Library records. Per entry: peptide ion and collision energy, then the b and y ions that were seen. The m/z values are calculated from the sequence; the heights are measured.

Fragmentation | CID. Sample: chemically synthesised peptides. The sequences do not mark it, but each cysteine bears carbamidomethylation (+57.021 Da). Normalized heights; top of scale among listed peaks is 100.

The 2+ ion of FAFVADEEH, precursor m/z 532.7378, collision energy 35
```
156.08:5 <y1+>
219.11:38 <b2+>
285.12:8 <y2+>
300.62:1 <y5++>
350.15:3 <y6++>
366.18:27 <b3+>
414.16:10 <y3+>
423.69:34 <y7++>
459.20:9 <y8++>
465.25:39 <b4+>
600.23:100 <y5+>
651.31:6 <b6+>
699.29:65 <y6+>
780.36:2 <b7+>
846.36:86 <y7+>
909.40:6 <b8+>
917.40:5 <y8+>
```

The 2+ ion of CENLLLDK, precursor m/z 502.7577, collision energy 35
```
147.11:4 <y1+>
244.66:8 <y4++>
262.14:52 <y2+>
290.08:27 <b2+>
358.22:2 <y6++>
375.22:60 <y3+>
404.12:23 <b3+>
488.31:65 <y4+>
517.21:21 <b4+>
601.39:24 <y5+>
630.29:21 <b5+>
715.43:100 <y6+>
743.38:24 <b6+>
844.48:8 <y7+>
858.40:19 <b7+>
```

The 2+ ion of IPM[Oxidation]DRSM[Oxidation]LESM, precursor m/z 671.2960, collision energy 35
```
237.09:10 <y2+>
366.13:2 <y3+>
432.19:6 <b7++>
473.21:5 <b4+>
479.22:5 <y4+>
488.73:5 <b8++>
553.25:38 <b9++>
566.23:2 <y9++>
596.77:25 <b10++>
614.75:100 <y10++>
626.25:2 <y5+>
629.31:6 <b5+>
713.28:1 <y6+>
716.34:2 <b6+>
863.38:8 <b7+>
869.39:6 <y7+>
976.46:11 <b8+>
984.41:5 <y8+>
1105.50:16 <b9+>
1131.45:6 <y9+>
1192.53:1 <b10+>
1228.50:2 <y10+>
```

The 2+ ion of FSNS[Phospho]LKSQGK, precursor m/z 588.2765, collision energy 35
```
204.13:17 <y2+>
235.11:13 <b2+>
274.16:2 <y5++>
330.71:9 <y6++>
332.19:9 <y3+>
349.15:6 <b3+>
414.20:11 <y7++>
419.22:82 <y4+>
422.68:100 <b7++>
471.23:88 <y8++>
486.71:4 <b8++>
515.22:48 <b9++>
516.15:13 <b4+>
547.32:67 <y5+>
629.23:3 <b5+>
660.40:38 <y6+>
757.33:19 <b6+>
827.40:17 <y7+>
844.36:14 <b7+>
941.45:7 <y8+>
972.42:11 <b8+>
1028.48:3 <y9+>
1029.44:11 <b9+>
```

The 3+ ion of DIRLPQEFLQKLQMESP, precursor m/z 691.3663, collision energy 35
```
203.10:2 <y2+>
298.18:1 <b5++>
385.22:2 <b3+>
426.73:2 <b7++>
463.19:4 <y4+>
480.74:1 <y8++>
498.30:2 <b4+>
500.27:5 <b8++>
537.29:2 <y9++>
556.81:7 <b9++>
591.24:5 <y5+>
595.36:2 <b5+>
610.82:2 <y10++>
620.84:5 <b10++>
675.34:5 <y11++>
704.33:2 <y6+>
723.41:1 <b6+>
739.37:1 <y12++>
741.43:15 <b12++>
787.90:2 <y13++>
805.46:34 <b13++>
832.42:4 <y7+>
844.44:1 <y14++>
852.46:6 <b7+>
870.98:16 <b14++>
922.49:4 <y15++>
935.50:67 <b15++>
960.48:3 <y8+>
979.01:100 <b16++>
999.53:3 <b8+>
1112.61:2 <b9+>
1240.67:3 <b10+>
```

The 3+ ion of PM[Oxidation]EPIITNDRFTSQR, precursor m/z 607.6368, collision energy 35
```
245.10:8 <b2+>
374.14:8 <b3+>
397.72:6 <y6++>
562.78:3 <y9++>
584.27:2 <b5+>
619.32:6 <y10++>
638.33:1 <y5+>
675.86:4 <y11++>
697.36:1 <b6+>
716.35:2 <b12++>
724.39:100 <y12++>
788.91:38 <y13++>
794.43:2 <y6+>
862.43:19 <y14++>
```

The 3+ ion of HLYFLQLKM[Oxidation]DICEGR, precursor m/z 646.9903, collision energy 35
```
232.14:5 <y2+>
251.15:18 <b2+>
337.69:1 <b5++>
361.18:1 <y3+>
414.21:2 <b3+>
448.68:2 <y7++>
512.73:5 <y8++>
521.21:8 <y4+>
522.31:2 <b8++>
561.28:5 <b4+>
569.27:5 <y9++>
633.30:2 <y10++>
634.30:10 <y5+>
674.37:5 <b5+>
689.84:5 <y11++>
749.32:7 <y6+>
763.38:11 <y12++>
802.42:10 <b6+>
844.91:100 <y13++>
854.42:4 <b13++>
896.36:18 <y7+>
901.45:32 <y14++>
915.51:12 <b7+>
1024.46:3 <y8+>
1043.60:3 <b8+>
1137.54:2 <y9+>
```

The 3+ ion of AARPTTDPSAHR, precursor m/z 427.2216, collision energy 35
```
156.59:1 <y2++>
175.12:3 <y1+>
284.15:100 <y5++>
299.18:3 <b3+>
312.18:3 <y2+>
341.67:5 <y6++>
357.18:11 <b7++>
383.21:11 <y3+>
396.24:1 <b4+>
405.71:3 <b8++>
449.22:2 <b9++>
470.25:14 <y4+>
491.24:1 <y9++>
497.28:3 <b5+>
553.27:2 <b11++>
567.30:17 <y5+>
569.29:2 <y10++>
598.33:4 <b6+>
682.33:1 <y6+>
713.36:54 <b7+>
```

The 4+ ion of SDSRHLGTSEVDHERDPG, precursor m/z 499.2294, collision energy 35
```
173.09:13 <y2+>
203.07:2 <b2+>
292.13:11 <b5++>
348.67:22 <b6++>
355.66:41 <y6++>
377.19:13 <b7++>
380.84:7 <y10+++>
413.18:4 <y7++>
414.52:2 <y11+++>
427.71:4 <b8++>
428.87:2 <b12+++>
444.22:100 <y4+>
446.20:7 <b4+>
462.71:22 <y8++>
471.23:15 <b9++>
474.55:4 <b13+++>
517.57:7 <b14+++>
527.23:9 <y9++>
535.75:24 <b10++>
569.60:7 <b15+++>
570.75:9 <y10++>
573.26:17 <y5+>
583.26:37 <b5+>
585.28:11 <b11++>
597.95:67 <y16+++>
607.94:35 <b16+++>
621.27:30 <y11++>
636.29:15 <y17+++>
640.29:4 <b17+++>
642.79:37 <b12++>
649.78:93 <y12++>
696.34:2 <b6+>
706.33:15 <y13++>
710.32:7 <y6+>
711.32:4 <b13++>
825.35:4 <y7+>
```

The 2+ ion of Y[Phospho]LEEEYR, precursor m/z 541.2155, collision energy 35
```
175.12:11 <y1+>
338.18:29 <y2+>
357.12:74 <b2+>
363.16:2 <y5++>
419.70:5 <y6++>
467.22:30 <y3+>
486.16:11 <b3+>
596.27:70 <y4+>
615.21:15 <b4+>
725.31:100 <y5+>
744.25:18 <b5+>
838.39:6 <y6+>
907.31:19 <b6+>
```

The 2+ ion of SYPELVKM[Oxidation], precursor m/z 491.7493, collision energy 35
```
166.05:1 <y1+>
251.10:9 <b2+>
294.15:3 <y2+>
366.70:100 <y6++>
393.22:2 <y3+>
477.20:2 <b4+>
506.30:1 <y4+>
635.34:1 <y5+>
689.35:3 <b6+>
732.40:33 <y6+>
817.45:2 <b7+>
```

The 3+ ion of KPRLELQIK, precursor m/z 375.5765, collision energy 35
```
433.27:1 <b7++>
489.81:2 <b8++>
498.81:100 <y8++>
```